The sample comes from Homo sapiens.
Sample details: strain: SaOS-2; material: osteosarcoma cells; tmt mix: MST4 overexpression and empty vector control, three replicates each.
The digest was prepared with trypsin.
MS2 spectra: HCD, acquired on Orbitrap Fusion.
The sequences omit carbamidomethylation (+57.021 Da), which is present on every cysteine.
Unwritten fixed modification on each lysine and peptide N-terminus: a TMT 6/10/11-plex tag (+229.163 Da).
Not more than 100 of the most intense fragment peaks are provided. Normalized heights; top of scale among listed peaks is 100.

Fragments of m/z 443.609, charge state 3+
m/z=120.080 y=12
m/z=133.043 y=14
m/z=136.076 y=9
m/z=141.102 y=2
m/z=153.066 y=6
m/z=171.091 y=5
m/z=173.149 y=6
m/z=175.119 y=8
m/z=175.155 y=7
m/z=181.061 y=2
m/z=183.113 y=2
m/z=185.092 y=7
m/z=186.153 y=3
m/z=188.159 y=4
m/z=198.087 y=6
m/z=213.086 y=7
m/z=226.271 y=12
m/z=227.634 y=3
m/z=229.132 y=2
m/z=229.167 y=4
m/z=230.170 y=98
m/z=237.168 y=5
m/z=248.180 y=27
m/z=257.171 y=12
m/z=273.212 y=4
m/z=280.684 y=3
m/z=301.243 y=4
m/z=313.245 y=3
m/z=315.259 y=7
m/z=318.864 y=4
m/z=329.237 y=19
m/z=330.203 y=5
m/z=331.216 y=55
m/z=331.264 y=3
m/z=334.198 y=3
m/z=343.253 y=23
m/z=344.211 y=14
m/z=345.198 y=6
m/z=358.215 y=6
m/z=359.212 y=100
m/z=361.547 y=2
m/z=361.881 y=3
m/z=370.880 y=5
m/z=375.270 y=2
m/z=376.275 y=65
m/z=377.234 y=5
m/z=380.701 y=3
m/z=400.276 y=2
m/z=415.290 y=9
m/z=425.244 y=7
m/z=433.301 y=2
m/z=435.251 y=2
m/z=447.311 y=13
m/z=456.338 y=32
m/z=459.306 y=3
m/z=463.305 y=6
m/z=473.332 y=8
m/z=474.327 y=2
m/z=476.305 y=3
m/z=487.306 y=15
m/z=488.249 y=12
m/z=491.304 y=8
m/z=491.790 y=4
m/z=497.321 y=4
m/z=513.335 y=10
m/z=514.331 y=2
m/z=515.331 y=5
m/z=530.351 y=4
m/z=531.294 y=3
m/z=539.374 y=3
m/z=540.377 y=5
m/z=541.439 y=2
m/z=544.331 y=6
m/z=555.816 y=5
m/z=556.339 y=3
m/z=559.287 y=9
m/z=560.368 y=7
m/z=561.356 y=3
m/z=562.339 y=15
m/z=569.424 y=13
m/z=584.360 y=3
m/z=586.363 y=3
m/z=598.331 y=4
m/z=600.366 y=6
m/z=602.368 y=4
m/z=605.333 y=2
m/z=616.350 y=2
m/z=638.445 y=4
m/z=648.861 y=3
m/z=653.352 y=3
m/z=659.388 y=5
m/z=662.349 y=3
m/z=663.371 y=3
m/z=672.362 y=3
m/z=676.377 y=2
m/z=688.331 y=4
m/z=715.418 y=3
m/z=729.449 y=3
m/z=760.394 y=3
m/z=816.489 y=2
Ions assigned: y1 376.275 | y2 513.335 | y2^2 257.171 | y3 600.366 | y4 760.394 | y4^2 380.701 | b1 343.253 | b2 456.338 | b3 569.424 | b4 729.449 | b5 816.489 | a1 315.259 | imm. C(cam) 133.043 | intact tag 230.170
Possible sequences:
1. LLICSHK | 99%
Modified residues: only the fixed ones
Molecular formula: C54[13C]8H107N13[15N]2O14S
Monoisotopic mass: 1327.8052 Da
Explained intensity: 32%
Backbone bonds with an ion: 6 of 6
Species: Homo sapiens